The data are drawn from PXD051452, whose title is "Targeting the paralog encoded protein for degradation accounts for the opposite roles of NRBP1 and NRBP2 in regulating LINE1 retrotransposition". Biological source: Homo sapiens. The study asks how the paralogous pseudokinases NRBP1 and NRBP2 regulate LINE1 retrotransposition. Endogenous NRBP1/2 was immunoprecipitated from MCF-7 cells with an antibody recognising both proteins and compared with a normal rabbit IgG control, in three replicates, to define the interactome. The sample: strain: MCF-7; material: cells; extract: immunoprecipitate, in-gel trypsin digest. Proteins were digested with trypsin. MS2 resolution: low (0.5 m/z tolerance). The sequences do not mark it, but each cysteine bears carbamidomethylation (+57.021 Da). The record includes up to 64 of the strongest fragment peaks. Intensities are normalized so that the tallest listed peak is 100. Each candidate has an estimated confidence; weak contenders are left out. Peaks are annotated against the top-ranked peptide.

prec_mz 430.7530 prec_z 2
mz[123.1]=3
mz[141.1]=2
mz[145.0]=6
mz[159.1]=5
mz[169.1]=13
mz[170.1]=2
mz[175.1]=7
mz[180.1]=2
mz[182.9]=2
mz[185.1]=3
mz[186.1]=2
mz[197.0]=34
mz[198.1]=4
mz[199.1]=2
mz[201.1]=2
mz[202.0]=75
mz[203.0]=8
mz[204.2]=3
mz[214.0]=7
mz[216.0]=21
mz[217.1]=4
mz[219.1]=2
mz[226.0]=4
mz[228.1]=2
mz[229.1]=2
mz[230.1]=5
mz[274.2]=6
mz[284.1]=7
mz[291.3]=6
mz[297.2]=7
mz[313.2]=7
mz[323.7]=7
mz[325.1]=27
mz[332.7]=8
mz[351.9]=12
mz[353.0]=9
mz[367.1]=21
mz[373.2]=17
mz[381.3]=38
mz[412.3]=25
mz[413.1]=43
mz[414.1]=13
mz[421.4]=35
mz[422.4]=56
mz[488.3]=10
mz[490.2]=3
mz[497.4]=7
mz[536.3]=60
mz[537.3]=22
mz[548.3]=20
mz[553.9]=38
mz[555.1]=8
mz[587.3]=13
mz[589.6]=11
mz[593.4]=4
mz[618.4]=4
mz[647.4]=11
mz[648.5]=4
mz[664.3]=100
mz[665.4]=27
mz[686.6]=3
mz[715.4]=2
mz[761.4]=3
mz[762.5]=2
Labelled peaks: -
Proposed peptide: no reliable match
Measured neutral mass: 859.491 Da